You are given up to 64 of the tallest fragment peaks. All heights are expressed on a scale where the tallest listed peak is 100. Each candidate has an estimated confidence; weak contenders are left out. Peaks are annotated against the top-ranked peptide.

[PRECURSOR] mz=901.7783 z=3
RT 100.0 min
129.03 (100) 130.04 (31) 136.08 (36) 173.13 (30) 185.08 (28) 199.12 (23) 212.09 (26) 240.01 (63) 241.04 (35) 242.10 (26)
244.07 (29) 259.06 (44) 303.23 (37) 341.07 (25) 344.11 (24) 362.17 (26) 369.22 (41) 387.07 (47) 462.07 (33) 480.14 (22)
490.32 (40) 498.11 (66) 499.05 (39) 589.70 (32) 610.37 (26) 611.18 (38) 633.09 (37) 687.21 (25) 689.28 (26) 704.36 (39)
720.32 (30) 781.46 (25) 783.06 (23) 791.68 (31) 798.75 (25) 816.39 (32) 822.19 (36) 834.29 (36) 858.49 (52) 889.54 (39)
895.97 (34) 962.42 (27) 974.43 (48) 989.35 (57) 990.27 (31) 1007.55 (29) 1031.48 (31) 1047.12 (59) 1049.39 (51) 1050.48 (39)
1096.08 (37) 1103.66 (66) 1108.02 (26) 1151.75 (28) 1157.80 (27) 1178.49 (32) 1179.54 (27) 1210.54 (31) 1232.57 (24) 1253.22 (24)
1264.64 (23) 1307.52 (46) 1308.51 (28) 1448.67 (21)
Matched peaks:
362.17 → y3
490.32 → y4
704.36 → y6
962.42 → y8
1049.39 → y9
1178.49 → y10
589.70 → y10²⁺
1307.52 → y11
889.54 → y15²⁺
989.35 → y17²⁺
1047.12 → y18²⁺
1103.66 → y19²⁺
1232.57 → y21²⁺
822.19 → y21³⁺
240.01 → b2
185.08 → b3²⁺
498.11 → b4
611.18 → b5
1108.02 → b19²⁺
781.46 → b20³⁺
129.03 → y1-H2O
344.11 → y3-H2O
480.14 → b4-H2O
212.09 → a2
341.07 → a3
895.97 → parent-H2O³⁺
1050.48 → y9 M+1
1179.54 → y10 M+1
1308.51 → y11 M+1
Interpretation: [-17.0265]-QQEELDSLKQTIEESEETLKNTK
Match confidence: secure, 99%
Alternative assignments: n/a
Calculated mass: 2702.3134 Da | Residues the ladder does not order: Q1-Q2, S7-L8, K9-I12, T18-L19, N21-K23

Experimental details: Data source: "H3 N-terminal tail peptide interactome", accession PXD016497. Species sampled: Xenopus laevis. The sample: material: egg extract; extract: biotinylated H3.3 N-terminal tail peptide pull-down, streptavidin beads. Proteolysis: trypsin. Run on Orbitrap Fusion, fragmented with HCD. MS2 resolution: low (0.5 m/z tolerance).